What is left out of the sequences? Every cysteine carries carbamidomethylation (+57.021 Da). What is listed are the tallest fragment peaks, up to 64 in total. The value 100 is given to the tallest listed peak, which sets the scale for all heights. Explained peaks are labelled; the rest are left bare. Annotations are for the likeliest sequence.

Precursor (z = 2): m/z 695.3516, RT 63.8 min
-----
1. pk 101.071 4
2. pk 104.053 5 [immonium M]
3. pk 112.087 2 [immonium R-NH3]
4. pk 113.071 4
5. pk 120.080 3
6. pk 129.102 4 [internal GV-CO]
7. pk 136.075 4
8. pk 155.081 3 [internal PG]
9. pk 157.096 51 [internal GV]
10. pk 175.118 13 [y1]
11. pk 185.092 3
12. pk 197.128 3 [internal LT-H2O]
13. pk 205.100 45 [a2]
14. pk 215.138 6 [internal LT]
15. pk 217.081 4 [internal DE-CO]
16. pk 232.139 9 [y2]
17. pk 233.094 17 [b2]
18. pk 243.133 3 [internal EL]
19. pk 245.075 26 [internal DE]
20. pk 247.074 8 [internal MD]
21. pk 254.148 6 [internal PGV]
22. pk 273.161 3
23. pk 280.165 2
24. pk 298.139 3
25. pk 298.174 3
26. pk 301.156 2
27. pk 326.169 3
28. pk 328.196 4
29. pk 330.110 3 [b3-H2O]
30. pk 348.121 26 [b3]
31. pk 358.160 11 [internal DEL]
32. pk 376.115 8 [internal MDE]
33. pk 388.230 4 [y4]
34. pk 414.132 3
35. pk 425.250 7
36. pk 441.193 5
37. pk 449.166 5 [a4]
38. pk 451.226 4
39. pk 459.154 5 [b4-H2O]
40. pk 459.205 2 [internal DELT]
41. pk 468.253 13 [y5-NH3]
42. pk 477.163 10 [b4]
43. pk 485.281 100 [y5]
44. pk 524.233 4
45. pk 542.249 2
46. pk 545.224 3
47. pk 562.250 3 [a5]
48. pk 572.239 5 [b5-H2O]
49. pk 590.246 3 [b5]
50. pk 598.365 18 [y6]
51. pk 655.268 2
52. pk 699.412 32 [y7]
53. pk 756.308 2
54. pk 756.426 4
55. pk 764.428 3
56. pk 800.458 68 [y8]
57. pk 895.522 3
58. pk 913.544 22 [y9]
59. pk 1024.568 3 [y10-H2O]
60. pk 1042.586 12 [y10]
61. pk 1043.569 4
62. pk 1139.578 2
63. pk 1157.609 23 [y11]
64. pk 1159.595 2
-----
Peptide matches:
- TMDELTTIPGVGR	confident, 99%
Elemental formula: C58H100N16O21S
Mass error: -6.0 ppm
Bonds covered: 10 of 12
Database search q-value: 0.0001
From protein: Endonuclease III (nth, A0A0K2GC23)
Residues: 117-129
Taxon: Nitrospira moscoviensis
Order not shown by the fragments: T1-M2, G10-V11

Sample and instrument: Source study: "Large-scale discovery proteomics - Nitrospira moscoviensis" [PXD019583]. Sample source (organism): Nitrospira moscoviensis. The digesting enzyme was trypsin. Mass spectrometer: Q Exactive.